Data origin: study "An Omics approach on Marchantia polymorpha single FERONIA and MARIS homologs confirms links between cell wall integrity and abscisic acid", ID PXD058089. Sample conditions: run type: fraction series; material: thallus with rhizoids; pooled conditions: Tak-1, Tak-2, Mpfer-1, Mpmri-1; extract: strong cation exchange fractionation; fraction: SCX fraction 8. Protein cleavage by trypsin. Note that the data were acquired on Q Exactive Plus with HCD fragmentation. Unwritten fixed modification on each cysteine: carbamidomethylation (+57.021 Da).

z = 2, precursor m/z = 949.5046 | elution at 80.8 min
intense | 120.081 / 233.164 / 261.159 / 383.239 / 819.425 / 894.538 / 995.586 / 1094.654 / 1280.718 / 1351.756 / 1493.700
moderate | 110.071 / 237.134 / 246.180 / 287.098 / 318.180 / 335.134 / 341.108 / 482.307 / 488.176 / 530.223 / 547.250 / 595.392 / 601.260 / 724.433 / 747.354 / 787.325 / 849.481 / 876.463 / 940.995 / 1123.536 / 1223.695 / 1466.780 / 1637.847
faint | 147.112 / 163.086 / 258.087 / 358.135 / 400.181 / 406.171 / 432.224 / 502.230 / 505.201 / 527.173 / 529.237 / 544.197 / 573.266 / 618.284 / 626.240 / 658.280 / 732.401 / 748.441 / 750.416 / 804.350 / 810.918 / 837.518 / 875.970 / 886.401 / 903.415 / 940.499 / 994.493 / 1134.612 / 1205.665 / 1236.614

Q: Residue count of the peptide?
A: A total of 18 residues.

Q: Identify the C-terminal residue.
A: It is lysine (K).

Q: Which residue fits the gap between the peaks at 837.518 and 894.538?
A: Gap of 57.020 observed, consistent with residue mass 57.021 for glycine (G).

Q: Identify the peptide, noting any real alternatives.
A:
1) FIGNDAGEVTGLELVHVK | secure

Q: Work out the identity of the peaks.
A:
110.07	H immonium
120.08	F immonium
147.11	y1
233.16	a2
237.13	internal VH
246.18	y2
261.16	b2
287.10	internal GND
318.18	b3
358.14	internal GNDA
383.24	y3
400.18	internal IGND
432.22	b4
482.31	y4
529.24	b5-H2O
530.22	b5-NH3
547.25	b5
595.39	y5
601.26	b6-NH3
618.28	b6
658.28	b7-NH3
724.43	y6
787.33	b8-NH3
804.35	b8
810.92	y16-NH3++
819.43	y16++
837.52	y7
875.97	y17++
876.46	y17++ iso1
894.54	y8
903.42	b9
940.50	precursor-H2O++
941.00	precursor-NH3++
995.59	y9
1094.65	y10
1223.70	y11
1280.72	y12
1351.76	y13
1466.78	y14
1637.85	y16

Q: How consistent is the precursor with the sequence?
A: The theoretical value, m/z 949.5045, yields a relative error of +0.1 ppm.

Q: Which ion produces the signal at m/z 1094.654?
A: m/z 1094.654 is identified as y10, representing the last 10 residues (VTGLELVHVK), charge 1+.

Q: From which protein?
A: glutamate synthase (NADH) (Mp_1g25420, A0AAF6AU64), residues 2111 to 2128; number of other genes with the same peptide: 1.